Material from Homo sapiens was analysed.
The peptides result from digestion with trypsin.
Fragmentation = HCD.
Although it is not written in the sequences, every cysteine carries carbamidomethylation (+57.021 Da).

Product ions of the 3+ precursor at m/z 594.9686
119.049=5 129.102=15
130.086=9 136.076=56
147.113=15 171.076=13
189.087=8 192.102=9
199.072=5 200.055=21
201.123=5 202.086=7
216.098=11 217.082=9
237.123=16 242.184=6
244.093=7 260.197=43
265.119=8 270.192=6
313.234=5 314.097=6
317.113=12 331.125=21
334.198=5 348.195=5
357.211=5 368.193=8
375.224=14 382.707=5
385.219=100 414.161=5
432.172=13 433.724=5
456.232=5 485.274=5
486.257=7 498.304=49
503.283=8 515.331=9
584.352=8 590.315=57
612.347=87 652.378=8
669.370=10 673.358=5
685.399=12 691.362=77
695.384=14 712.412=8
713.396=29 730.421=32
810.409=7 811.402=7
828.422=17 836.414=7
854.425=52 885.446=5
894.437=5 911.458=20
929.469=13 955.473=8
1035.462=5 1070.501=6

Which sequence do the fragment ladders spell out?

The precursor at m/z 594.9686, charge 3+, has a neutral mass of 1781.884 Da.

y ladder (C-terminus first), start = water + proton (19.018):
y1 147.113: +128.095 = K
y2 260.197: +113.084 = L/I
y3 375.224: +115.027 = D
y4 503.283: +128.059 = Q
y5 590.315: +87.032 = S
y6 691.362: +101.047 = T
y7 854.425: +163.063 = Y
y8 955.473: +101.048 = T
y9 1070.501: +115.028 = a mass that would fit D
What remains between the final y ion and the whole peptide (MH+)? 712.39 = a stretch of undetermined residues

Reading the b ions from the N-terminus, with a proton (1.007) as the start:
b2 270.192: +269.185 = a gap (could be L/I + R, in either order)
b3 385.219: +115.027 = D
b4 498.304: +113.085 = L/I
b5 612.347: +114.043 = N
b6 713.396: +101.049 = T
b7 828.422: +115.026 = a mass that would fit D
b8 929.469: +101.047 = T

From these steps alone: [269.185]DLNT[115.026]TYTSQDLK. Read L as L or I.

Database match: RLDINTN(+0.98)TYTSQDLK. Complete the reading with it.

Gap 269.185 -> RL (269.185)
Gap 115.026 -> N(+0.98) (115.027)
The whole peptide comes to 1781.880 Da, against 1781.884 measured.

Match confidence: almost certain, 99%
Ions assigned:
* 129.102 = y1-H2O+
* 130.086 = y1-NH3+
* 136.076 = imm. Y
* 147.113 = y1+
* 171.076 = int(TS-H2O)
* 189.087 = int(TS)
* 199.072 = int(TN(+0.98)-H2O)
* 216.098 = int(NT)
* 217.082 = int(TN(+0.98))
* 237.123 = int(TY-CO)
* 242.184 = y2-H2O+
* 244.093 = int(QD)
* 260.197 = y2+
* 265.119 = int(TY)
* 270.192 = b2+
* 331.125 = int(NTN(+0.98))
* 348.195 = b6-H2O++
* 357.211 = y3-H2O+
* 368.193 = b3-NH3+
* 375.224 = y3+
* 385.219 = b3+
* 432.172 = int(NTN(+0.98)T)
* 456.232 = b8-H2O++
* 485.274 = y4-H2O+
* 486.257 = y4-NH3+
* 498.304 = b4+
* 503.283 = y4+
* 584.352 = a5+
* 590.315 = y5+
* 612.347 = b5+
* 673.358 = y6-H2O+
* 685.399 = a6+
* 691.362 = y6+
* 695.384 = b6-H2O+
* 713.396 = b6+
* 810.409 = b7-H2O+
* 811.402 = b7-NH3+
* 828.422 = b7+
* 836.414 = y7-H2O+
* 854.425 = y7+
* 911.458 = b8-H2O+
* 929.469 = b8+
* 955.473 = y8+
* 1070.501 = y9+